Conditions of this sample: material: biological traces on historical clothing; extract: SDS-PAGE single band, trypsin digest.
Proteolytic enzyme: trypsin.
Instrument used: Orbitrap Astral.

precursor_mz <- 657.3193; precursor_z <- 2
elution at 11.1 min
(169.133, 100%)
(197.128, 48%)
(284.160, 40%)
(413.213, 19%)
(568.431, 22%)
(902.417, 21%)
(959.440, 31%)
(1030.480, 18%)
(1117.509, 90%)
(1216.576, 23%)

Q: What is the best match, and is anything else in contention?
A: PVSAGSVSSEHEK 99%

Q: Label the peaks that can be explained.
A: 413.213 y3 +HEK; 902.417 y8; 959.440 y9 +G; 1030.480 y10 +A; 1117.509 y11 +S; 1216.576 y12 +V; 197.128 b2 +PV; 284.160 b3 +S; 169.133 a2